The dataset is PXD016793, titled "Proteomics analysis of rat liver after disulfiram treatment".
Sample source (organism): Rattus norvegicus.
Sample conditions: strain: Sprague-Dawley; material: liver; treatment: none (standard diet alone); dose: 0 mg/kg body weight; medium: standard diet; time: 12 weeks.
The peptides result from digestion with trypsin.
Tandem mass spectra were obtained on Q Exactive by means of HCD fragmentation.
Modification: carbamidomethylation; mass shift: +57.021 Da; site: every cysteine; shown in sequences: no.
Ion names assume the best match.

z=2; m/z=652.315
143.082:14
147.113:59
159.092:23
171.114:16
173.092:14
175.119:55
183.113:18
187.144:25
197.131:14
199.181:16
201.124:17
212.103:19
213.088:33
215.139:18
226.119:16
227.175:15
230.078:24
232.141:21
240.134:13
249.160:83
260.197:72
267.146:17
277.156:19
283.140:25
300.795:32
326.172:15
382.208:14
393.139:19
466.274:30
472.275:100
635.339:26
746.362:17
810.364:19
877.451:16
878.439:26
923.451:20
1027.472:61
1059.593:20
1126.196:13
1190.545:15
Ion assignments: 147.113 -> y1+; 260.197 -> y2+; 472.275 -> y4+; 635.339 -> y5+; 1027.472 -> y8+; 1190.545 -> y9+; 277.156 -> b2+; 249.160 -> a2+; 326.172 -> internal PDL; 393.139 -> internal YDN
Likeliest peptide: IYDNYYPDLK
Conf.: 0.99
Next best: none
PTMs: none
Chemical formula: C62H86N12O19
Intensity explained: 43%
Taxon: Rattus norvegicus
Measured neutral mass: 1302.615 Da
Residues whose order the peaks leave open: D3-Y5, P7-D8